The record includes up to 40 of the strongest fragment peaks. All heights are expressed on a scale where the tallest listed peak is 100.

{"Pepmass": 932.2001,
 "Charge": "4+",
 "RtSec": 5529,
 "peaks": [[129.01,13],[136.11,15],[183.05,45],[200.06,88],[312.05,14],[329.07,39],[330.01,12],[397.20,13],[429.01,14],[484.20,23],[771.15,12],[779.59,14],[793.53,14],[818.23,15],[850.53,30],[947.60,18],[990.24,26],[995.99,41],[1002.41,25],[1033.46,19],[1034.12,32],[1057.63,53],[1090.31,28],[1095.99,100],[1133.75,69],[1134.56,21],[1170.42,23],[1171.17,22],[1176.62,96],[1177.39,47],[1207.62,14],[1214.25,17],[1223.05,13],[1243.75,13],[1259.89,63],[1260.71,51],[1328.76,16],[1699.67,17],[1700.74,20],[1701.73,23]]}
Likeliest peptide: AQELDALENSHPIEVSVGHPSEVDEIFDAISYSK
Probability: 90%
Formula: C163H249N41O59 | Monoisotopic mass: 3724.7744 Da | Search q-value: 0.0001 | Observed mass: 3724.771 Da
Peak annotations:
1095.99: y30(3+)
1176.62: y32(3+)
200.06: b2
1259.89: y23(2+)
1057.63: y29(3+)
183.05: b2-17
995.99: y27(3+)
329.07: b3
850.53: y15(2+)
1090.31: y20(2+)
1170.42: b22(2+) or y32-18(3+)
484.20: y4
1700.74: y15 M+1
1033.46: y28(3+)
947.60: y17(2+)
1699.67: y15
136.11: Imm-Y
312.05: b3-17
129.01: y1-18
397.20: y3

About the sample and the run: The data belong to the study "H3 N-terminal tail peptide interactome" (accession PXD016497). Sample origin: Xenopus laevis. Sample details: material: egg extract; extract: biotinylated H3.3 N-terminal tail peptide pull-down, streptavidin beads. The proteins had been digested by trypsin. Instrument: Orbitrap Fusion; fragmentation: HCD. Fragment masses are of low resolution, good to about 0.5 m/z.